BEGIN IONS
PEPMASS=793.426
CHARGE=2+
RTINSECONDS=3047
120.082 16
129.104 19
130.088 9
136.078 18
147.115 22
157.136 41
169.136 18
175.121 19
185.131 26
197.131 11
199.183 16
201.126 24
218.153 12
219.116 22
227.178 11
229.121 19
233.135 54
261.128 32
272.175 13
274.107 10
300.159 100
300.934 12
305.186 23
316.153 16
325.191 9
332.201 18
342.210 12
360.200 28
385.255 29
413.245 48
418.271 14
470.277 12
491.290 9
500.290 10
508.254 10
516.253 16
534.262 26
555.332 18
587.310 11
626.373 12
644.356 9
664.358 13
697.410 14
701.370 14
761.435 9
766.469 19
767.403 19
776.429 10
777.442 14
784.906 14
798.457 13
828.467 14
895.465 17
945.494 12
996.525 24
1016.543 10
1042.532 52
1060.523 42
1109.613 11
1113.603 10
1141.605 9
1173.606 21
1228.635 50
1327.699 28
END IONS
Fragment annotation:
129.104,y(1)-H2O
130.088,y(1)-NH3
147.115,y(1)
157.136,a(2)
185.131,b(2)
201.126,y(2)-NH3
218.153,y(2)
300.159,b(3)
305.186,y(3)
413.245,b(4)
418.271,y(4)
555.332,y(5)
587.310,y(11)++
626.373,y(6)
697.410,y(7)
701.370,y(13)++
784.906,prec-NH3++
798.457,y(8)
945.494,y(9)
996.525,y(10)-CH4SO
1060.523,y(10)
1109.613,y(11)-CH4SO
1173.606,y(11)
ID: AIDLLDM[Oxidation]TAAHLSAK
Assignment confidence: 0.99
Lower-ranked matches: nothing close
Modified residues: oxidation on M7 | Elemental formula: C68H116N18O23S | Monoisotopic mass: 1584.8181 Da | Share of listed intensity explained: 42% | Bond coverage: 13 of 14 | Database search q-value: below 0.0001

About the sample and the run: Sample conditions: material: bacterial cells; medium: meat simulation medium; time: exponential growth phase. Proteolysis was carried out with trypsin. Fragmentation was carried out by HCD, with Q Exactive HF-X as the instrument.